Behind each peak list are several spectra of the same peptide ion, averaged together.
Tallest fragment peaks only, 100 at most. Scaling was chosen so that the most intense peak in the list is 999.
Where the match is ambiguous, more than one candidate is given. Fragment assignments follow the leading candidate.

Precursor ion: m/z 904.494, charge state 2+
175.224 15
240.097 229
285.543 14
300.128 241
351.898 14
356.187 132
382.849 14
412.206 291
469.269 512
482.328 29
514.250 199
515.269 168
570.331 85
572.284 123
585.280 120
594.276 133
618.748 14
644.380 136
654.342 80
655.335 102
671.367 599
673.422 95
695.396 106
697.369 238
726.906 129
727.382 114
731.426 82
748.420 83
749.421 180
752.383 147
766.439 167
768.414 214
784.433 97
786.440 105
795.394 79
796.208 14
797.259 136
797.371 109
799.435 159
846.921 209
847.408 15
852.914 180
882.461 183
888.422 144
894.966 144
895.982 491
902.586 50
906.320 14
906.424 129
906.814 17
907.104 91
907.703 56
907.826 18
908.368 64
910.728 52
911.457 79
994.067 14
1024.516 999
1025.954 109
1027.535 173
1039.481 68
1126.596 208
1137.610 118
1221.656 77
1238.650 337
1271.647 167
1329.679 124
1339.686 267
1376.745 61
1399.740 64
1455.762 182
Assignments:
1024.516,y8
1137.610,y9 +L
1238.650,y10 +T
1339.686,y11 +T
726.906,y12^2 +I
356.187,b4
469.269,b5 +I
570.331,b6 +T
671.367,b7 +T
784.433,b8 +L
1271.647,b12
1399.740,b13 +K
1221.656,y10-NH3
654.342,b7-NH3
766.439,b8-H2O
895.982,parent-NH3^2
Possible sequences:
* VGQAITTLPENFKPHR 90%
Modifications: none; Formula: C81H130N24O23; Theoretical neutral mass: 1806.9741 Da; Matched intensity: 42%; Residues whose order the peaks leave open: V1-A4, P9-F12, P14-R16

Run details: This sample is of Zea mays origin. Ion dissociation was performed by CID.